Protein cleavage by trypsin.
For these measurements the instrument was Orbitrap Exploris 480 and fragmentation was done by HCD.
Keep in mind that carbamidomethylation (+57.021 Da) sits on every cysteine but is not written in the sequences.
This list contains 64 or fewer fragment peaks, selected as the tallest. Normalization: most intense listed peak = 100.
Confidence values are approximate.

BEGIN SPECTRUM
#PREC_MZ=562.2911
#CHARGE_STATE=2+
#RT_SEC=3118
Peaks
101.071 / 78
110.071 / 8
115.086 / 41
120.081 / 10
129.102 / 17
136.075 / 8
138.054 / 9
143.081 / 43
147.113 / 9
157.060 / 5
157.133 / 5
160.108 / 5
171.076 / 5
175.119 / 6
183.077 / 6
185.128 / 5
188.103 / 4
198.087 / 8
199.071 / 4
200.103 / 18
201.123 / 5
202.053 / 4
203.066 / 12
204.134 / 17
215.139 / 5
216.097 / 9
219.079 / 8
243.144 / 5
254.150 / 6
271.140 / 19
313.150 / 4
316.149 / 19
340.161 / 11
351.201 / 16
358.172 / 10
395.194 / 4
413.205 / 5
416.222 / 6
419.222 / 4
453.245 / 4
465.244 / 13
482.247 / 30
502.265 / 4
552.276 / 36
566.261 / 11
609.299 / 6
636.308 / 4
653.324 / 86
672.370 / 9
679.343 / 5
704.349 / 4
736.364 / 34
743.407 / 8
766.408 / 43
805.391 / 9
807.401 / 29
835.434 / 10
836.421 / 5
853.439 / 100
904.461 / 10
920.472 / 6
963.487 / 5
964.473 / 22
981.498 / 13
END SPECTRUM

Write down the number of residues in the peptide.
Peptide length = 11 residues.

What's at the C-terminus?
Lysine (K)

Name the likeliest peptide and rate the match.
AAQSLTSNFGK
Estimated probability: 99%

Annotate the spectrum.
147.11: y1
204.13: y2
351.20: y3
465.24: y4
552.28: y5
653.32: y6
766.41: y7
853.44: y8
981.50: y9
143.08: b2
271.14: b3
358.17: b4
129.10: y1-H2O
835.43: y8-H2O
836.42: y8-NH3
963.49: y9-H2O
964.47: y9-NH3
482.25: y9-H2O^2
340.16: b4-H2O
453.25: b5-H2O
115.09: a2
243.14: a3
188.10: internal QS-CO
198.09: internal QS-H2O
200.10: internal AQ
201.12: internal SL
215.14: internal LT
216.10: internal QS
101.07: Imm-Q
120.08: Imm-F
Another precursor seems to contribute: SDLAGIM[+15.9949]ASNK [z=2] - b2 203.07, b3 316.15, y4 419.22, y5 566.26, y6 679.34, y7 736.36, y8 807.40